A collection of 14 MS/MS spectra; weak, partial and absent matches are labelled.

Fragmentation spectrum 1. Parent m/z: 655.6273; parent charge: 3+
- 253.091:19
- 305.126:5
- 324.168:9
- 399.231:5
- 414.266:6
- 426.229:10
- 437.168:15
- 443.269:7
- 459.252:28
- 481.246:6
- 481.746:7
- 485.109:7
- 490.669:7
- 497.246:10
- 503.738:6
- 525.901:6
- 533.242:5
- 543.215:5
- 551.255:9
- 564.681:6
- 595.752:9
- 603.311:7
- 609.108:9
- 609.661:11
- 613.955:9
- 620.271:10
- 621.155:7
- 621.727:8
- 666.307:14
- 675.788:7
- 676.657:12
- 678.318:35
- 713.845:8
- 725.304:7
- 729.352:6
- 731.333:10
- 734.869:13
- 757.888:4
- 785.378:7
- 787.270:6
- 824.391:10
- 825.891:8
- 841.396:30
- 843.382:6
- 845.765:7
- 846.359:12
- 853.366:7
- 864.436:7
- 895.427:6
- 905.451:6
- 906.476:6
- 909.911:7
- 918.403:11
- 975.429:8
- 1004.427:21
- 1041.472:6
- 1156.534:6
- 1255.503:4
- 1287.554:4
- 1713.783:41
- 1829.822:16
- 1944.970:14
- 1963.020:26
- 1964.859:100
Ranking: {"HDPSLQPWSASYDPGSAK + a sodium ion in place of a proton (+21.982 Da) (site open)": 0.40}
Peak assignments: 253.091 [b2] | 437.168 [b4] | 459.252 [y5] | 551.255 [b10-18(2+)] | 595.752 [y11(2+)] | 678.318 [b6] | 846.359 [y8] | 1004.427 [y10] | 1287.554 [y12] | 1964.859 [prec]

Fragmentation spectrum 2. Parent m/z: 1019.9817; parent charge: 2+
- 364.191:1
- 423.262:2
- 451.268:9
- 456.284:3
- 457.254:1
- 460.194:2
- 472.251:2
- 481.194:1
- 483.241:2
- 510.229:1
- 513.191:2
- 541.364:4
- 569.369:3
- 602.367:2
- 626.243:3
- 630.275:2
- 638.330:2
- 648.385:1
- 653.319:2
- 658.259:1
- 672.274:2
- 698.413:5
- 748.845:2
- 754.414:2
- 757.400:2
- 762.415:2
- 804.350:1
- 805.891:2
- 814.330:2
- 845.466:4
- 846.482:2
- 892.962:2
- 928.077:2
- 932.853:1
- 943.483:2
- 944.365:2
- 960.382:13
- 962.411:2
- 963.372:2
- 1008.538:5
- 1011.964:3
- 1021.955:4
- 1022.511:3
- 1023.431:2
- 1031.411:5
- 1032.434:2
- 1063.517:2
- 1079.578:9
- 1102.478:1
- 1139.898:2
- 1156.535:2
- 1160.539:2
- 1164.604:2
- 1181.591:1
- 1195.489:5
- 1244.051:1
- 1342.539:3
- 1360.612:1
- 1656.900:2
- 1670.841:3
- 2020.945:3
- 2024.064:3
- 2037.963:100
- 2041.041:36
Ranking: no confident match

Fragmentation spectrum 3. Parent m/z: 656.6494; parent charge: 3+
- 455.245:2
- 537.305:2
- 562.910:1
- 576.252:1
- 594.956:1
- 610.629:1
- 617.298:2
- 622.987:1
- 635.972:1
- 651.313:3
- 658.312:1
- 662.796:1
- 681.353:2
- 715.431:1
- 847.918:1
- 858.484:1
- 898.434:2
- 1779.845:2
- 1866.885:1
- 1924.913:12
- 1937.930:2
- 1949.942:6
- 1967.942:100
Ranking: unknown

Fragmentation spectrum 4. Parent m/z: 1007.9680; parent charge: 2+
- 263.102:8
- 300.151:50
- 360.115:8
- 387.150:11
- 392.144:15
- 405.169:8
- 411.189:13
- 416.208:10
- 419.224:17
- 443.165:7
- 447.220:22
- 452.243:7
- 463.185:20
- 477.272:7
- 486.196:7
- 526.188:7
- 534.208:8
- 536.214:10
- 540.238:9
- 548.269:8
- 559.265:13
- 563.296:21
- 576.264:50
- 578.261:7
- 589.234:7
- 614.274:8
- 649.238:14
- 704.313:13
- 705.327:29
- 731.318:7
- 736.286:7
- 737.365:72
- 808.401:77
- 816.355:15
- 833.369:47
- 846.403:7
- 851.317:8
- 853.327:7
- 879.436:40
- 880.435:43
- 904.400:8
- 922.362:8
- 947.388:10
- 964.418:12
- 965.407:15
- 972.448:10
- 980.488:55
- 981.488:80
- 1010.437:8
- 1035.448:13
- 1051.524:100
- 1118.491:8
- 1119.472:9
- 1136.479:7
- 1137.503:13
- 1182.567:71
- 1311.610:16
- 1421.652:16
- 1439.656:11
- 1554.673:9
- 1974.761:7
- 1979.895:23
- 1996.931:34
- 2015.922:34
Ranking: {"ALDFEQEMATAASSSSLEK": 0.99}
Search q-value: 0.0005
Peak assignments: 263.102 [DF internal] | 300.151 [b3] | 387.150 [EQE internal] | 392.144 [DFE internal] | 419.224 [a4] | 447.220 [b4] | 548.269 [a5] | 563.296 [y5] | 576.264 [b5] | 704.313 [b6] | 737.365 [y7] | 808.401 [y8] | 816.355 [b7-17] | 833.369 [b7] | 879.436 [y9] | 880.435 [y9 13C] | 947.388 [b8-17] | 964.418 [b8] | 972.448 [y18(2+)] | 980.488 [y10] | 1035.448 [b9] | 1051.524 [y11] | 1118.491 [b10-18] | 1119.472 [b10-17] | 1136.479 [b10] | 1182.567 [y12] | 1311.610 [y13] | 1421.652 [y14-18] | 1439.656 [y14]

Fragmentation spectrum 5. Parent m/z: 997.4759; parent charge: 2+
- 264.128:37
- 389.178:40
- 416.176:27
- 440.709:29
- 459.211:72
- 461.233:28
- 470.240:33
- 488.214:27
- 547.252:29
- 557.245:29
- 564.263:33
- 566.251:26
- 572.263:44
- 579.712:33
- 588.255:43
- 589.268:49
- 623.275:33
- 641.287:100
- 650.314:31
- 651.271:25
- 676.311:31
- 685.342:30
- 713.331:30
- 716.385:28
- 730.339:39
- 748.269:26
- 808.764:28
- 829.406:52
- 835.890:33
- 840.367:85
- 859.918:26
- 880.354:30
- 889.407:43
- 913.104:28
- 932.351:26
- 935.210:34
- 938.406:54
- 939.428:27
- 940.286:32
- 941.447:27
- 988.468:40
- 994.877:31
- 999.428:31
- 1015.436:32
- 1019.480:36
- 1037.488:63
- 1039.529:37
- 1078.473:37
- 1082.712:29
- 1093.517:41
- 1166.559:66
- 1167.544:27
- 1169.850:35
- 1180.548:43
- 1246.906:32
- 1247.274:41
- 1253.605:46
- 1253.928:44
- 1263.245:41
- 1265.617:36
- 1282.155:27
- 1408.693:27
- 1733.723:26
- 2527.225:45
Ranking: {"GTGGVDTAAVGAVFDISN(deam)ADR": 0.50}
Peak assignments: 588.255 [b7] | 641.287 [b8-18] | 730.339 [b9] | 829.406 [b10] | 938.406 [y8] | 988.468 [prec-18(2+)] | 1019.480 [y9-18] | 1037.488 [y9]

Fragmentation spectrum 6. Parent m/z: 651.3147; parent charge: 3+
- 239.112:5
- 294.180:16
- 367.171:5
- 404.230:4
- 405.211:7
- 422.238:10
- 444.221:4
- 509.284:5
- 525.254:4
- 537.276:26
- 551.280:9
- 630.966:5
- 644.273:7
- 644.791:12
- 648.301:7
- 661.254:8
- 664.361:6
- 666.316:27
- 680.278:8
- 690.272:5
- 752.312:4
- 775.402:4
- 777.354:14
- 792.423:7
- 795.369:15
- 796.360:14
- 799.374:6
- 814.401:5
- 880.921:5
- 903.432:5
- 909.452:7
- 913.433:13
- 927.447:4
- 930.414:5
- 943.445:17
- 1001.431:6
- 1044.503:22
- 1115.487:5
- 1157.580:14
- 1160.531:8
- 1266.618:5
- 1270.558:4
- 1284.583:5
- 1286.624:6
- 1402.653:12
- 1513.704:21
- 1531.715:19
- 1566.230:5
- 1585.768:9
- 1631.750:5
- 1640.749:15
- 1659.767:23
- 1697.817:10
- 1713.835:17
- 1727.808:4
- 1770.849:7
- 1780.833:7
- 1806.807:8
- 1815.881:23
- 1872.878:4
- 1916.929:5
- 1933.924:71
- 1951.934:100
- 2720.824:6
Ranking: {"HTQAVEELTEQLEQFK + a sodium ion in place of a proton (+21.982 Da) (site open)": 0.90}
From protein: Myosin-11 (Myh11, O08638)
Position in protein: 1201-1216
Peak assignments: 239.112 [b2] | 294.180 [y2] | 367.171 [b3] | 404.230 [y3-18] | 405.211 [y3-17] | 422.238 [y3] | 509.284 [a5] | 537.276 [b5] | 551.280 [y4] | 644.791 [b11(2+)] | 648.301 [b6-18] | 664.361 [y5] | 666.316 [b6] | 775.402 [y6-17] | 777.354 [b7-18] | 792.423 [y6] | 795.369 [b7] | 943.445 [y7] | 1044.503 [y8] | 1157.580 [y9] | 1160.531 [b10] | 1270.558 [b11-18] | 1286.624 [y10] | 1585.768 [y13] | 1640.749 [b14-18] | 1713.835 [y14] | 1951.934 [prec]

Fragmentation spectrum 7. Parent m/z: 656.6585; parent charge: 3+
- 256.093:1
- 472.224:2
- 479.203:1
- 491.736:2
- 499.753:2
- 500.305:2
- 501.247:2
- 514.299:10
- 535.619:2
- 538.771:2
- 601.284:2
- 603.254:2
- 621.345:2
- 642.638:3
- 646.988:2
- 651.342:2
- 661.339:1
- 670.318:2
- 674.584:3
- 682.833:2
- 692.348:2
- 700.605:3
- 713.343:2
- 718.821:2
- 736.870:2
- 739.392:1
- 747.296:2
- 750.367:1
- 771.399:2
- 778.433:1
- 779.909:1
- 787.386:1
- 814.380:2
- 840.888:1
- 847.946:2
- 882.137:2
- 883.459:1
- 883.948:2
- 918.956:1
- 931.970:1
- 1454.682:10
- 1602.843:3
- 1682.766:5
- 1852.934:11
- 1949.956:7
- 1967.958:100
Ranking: no reliable match

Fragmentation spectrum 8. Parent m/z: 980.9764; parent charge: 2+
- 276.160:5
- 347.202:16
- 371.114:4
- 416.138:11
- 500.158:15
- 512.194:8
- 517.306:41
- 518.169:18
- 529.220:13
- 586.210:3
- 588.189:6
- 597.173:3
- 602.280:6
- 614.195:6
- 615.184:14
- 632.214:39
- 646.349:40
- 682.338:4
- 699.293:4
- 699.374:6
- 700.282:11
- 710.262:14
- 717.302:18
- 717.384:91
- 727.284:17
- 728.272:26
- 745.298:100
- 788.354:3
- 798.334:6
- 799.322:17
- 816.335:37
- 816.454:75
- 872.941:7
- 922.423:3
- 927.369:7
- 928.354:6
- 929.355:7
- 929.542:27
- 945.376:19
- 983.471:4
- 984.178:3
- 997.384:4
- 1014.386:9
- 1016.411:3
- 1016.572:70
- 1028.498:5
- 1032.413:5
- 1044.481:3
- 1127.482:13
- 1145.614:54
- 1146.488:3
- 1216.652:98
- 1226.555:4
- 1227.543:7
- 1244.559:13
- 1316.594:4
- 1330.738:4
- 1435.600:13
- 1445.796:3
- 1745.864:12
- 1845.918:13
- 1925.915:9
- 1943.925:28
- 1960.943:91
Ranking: {"DTN(deam)GENIAESLVAEGLATR": 0.98}
From protein: Staphylococcal nuclease domain-containing protein 1 (Snd1, Q78PY7)
Position in protein: 117-135
Peak assignments: 347.202 [y3] | 371.114 [b4-18] | 416.138 [N(deam)GEN internal] | 500.158 [b5-18] | 517.306 [y5] | 518.169 [b5] | 614.195 [b6-18] | 615.184 [b6-17] | 632.214 [b6] | 646.349 [y6] | 699.374 [y7-18] | 717.302 [a7] | 717.384 [y7] | 727.284 [b7-18] | 728.272 [b7-17] | 745.298 [b7] | 798.334 [b8-18] | 816.335 [b8] | 816.454 [y8] | 872.941 [y17(2+)] | 927.369 [b9-18] | 928.354 [b9-17] | 929.355 [b9-17 13C] | 929.542 [y9] | 945.376 [b9] | 1014.386 [b10-18] | 1016.572 [y10] | 1032.413 [b10] | 1127.482 [b11-18] | 1145.614 [y11] | 1216.652 [y12] | 1226.555 [b12-18] | 1227.543 [b12-17] | 1244.559 [b12] | 1845.918 [y18] | 1960.943 [prec]

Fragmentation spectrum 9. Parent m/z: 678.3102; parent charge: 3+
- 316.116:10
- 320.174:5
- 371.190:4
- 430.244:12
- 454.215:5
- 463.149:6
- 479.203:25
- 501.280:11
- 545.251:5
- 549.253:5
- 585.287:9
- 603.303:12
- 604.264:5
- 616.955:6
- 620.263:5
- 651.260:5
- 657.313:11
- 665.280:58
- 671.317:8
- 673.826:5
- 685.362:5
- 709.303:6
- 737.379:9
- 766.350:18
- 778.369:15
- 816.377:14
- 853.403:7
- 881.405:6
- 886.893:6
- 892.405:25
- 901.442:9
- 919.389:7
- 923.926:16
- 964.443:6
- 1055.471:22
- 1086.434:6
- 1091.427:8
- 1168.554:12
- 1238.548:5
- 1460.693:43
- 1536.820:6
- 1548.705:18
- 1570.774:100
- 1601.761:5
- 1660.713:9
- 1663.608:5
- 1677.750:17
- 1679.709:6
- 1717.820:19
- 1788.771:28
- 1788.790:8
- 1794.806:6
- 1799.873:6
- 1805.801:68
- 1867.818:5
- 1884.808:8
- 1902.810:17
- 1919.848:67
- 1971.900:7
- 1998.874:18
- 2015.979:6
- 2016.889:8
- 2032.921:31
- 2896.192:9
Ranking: not identified

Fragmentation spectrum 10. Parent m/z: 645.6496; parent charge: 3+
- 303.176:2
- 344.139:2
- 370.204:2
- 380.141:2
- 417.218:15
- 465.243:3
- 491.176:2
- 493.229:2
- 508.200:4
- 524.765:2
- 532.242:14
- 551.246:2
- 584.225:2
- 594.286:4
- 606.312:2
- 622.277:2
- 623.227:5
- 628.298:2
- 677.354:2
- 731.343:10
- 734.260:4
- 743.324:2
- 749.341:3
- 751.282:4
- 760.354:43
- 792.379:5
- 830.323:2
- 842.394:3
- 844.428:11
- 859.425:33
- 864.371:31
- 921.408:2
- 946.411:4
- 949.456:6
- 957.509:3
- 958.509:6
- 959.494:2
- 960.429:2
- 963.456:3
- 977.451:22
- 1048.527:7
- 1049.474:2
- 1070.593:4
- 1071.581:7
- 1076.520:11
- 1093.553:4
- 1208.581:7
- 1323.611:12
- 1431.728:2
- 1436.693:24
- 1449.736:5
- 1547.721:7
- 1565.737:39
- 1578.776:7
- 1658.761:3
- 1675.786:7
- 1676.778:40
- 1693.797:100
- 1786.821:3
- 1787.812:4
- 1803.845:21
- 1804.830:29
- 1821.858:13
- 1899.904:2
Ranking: {"LQQELDDLVVDLDNQR and a sodium ion in place of a proton (+21.982 Da), position not fixed by the fragments": 0.90}
From protein: Myosin-11 (Myh11, O08638)
Position in protein: 1425-1440
Peak assignments: 303.176 [y2] | 370.204 [b3] | 380.141 [ELD(na) internal] | 417.218 [y3] | 508.200 [QELD(na) internal] | 532.242 [y4] | 628.298 [y5-17] | 743.324 [y6-17] | 749.341 [b6] | 760.354 [y6] | 842.394 [y7-17] | 859.425 [y7] | 864.371 [b7] | 949.456 [a8] | 960.429 [b8-17] | 977.451 [b8] | 1048.527 [a9] | 1071.581 [y9] | 1076.520 [b9] | 1323.611 [y11] | 1436.693 [y12] | 1547.721 [y13-18] | 1565.737 [y13] | 1675.786 [y14-18] | 1676.778 [y14-17] | 1693.797 [y14] | 1803.845 [y15-18] | 1804.830 [y15-17] | 1821.858 [y15]

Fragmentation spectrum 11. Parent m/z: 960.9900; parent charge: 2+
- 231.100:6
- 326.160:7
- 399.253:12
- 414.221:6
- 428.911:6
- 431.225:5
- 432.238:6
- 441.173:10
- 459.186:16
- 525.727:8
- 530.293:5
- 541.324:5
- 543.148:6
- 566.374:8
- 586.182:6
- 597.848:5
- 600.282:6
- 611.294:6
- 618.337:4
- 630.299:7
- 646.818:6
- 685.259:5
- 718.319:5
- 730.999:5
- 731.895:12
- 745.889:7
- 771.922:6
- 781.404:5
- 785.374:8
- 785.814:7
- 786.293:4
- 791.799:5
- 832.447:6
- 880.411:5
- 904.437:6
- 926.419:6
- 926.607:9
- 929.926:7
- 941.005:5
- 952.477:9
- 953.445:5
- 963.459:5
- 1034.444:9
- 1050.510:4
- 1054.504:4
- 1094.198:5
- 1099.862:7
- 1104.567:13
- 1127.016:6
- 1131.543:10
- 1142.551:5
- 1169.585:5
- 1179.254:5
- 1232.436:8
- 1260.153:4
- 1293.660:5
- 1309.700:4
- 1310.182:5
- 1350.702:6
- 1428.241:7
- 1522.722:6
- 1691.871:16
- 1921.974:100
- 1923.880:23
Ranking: {"SVVLMSHLGRPDGIPMPD": 0.25}
Peak assignments: 231.100 [y2] | 399.253 [b4] | 441.173 [y4-18] | 459.186 [y4] | 530.293 [b5] | 611.294 [y6-18] | 731.895 [b14(2+)] | 771.922 [b15-17(2+)] | 952.477 [prec-17(2+)] | 1054.504 [y10] | 1522.722 [y14]

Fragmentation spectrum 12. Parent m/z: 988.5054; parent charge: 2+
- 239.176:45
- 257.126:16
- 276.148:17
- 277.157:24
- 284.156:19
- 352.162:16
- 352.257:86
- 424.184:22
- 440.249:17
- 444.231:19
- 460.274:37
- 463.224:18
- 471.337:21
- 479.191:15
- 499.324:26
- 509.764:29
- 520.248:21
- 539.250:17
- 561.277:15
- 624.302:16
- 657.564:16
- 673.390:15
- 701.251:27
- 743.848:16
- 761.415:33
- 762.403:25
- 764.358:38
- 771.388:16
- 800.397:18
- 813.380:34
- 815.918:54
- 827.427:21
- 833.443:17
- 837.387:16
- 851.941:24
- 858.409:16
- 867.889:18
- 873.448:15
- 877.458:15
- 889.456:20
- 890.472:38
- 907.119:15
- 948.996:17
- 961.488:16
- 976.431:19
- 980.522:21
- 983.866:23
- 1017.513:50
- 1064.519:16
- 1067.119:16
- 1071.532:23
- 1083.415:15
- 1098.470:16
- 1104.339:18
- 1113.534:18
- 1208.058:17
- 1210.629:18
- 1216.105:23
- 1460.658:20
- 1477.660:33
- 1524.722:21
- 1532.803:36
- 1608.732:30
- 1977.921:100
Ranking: {"(+26)-VLLFSDGNSQGATAEAIEK": 0.40}
Peak assignments: 239.176 [b2] | 352.257 [b3] | 460.274 [y4] | 499.324 [b4] | 889.456 [y9] | 1017.513 [y10] | 1477.660 [y15]

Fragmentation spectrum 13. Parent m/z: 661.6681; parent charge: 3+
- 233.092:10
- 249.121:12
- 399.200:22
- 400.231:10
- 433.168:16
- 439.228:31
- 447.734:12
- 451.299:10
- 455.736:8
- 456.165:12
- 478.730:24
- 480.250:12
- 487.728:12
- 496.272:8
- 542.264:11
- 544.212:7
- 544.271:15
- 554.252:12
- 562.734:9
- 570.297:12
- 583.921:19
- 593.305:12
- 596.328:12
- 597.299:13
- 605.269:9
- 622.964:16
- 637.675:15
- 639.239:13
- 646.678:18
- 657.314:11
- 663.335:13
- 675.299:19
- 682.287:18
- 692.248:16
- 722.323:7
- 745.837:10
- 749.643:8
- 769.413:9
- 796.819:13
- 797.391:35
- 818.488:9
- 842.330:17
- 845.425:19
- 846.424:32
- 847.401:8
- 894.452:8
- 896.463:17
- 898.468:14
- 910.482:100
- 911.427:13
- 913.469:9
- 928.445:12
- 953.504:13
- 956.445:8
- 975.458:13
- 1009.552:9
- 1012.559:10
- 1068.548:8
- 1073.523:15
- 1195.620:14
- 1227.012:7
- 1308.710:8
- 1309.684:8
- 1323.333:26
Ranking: {"VIHENFGIVEGLMTTVHS": 0.90}
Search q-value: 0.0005
From protein: Glyceraldehyde-3-phosphate dehydrogenase, testis-specific (Gapdhs, Q64467)
Position in protein: 267-284
Peak assignments: 399.200 [b7(2+)] | 439.228 [TTVH internal] | 455.736 [b8(2+)] | 478.730 [y9-18(2+)] | 487.728 [y9(2+)] | 496.272 [b9-18(2+)] | 544.271 [y5] | 593.305 [b5] | 657.314 [y6-18] | 797.391 [b7] | 845.425 [y8] | 910.482 [b8] | 956.445 [y9-18] | 1009.552 [b9] | 1073.523 [y10] | 1195.620 [b11] | 1308.710 [b12]

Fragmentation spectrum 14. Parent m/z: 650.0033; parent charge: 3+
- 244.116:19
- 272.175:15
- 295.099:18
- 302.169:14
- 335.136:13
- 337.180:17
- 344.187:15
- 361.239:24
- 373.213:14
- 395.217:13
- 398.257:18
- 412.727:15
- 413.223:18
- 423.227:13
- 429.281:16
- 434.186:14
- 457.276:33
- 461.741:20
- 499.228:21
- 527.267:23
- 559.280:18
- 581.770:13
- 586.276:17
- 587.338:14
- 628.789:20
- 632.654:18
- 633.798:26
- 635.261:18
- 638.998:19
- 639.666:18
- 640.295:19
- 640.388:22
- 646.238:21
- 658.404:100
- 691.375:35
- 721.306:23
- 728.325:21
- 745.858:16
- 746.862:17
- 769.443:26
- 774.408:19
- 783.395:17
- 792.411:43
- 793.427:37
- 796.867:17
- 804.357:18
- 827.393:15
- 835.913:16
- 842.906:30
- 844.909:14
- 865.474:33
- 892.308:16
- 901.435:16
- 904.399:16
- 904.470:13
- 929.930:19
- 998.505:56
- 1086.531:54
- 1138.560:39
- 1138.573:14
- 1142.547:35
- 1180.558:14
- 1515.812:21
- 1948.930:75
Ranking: {"KSQIFSTASDN(-nh3)QPTVTIK": 0.65, "KSQIFSTASDNQ(-nh3)PTVTIK": 0.10}
Peak assignments (top candidate): 272.175 [y5-18(2+)] | 302.169 [TVT internal] | 337.180 [b6-18(2+)] | 344.187 [b3] | 361.239 [y3] | 423.227 [b8-18(2+)] | 457.276 [b4] | 581.770 [b11(2+)] | 640.388 [y6-18] | 658.404 [y6] | 691.375 [b6] | 769.443 [y7-17] | 774.408 [b7-18] | 792.411 [b7] | 835.913 [b16-18(2+)] | 844.909 [b16(2+)] | 865.474 [y8-18] | 901.435 [b17(2+)] | 998.505 [y9] | 1138.573 [y11-18]

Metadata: Species sampled: Mus musculus. Digestion enzyme: trypsin. Instrument = timsTOF Pro. These are deconvoluted peaks, so an ion of higher charge, the precursor included, can appear at its 1+ m/z.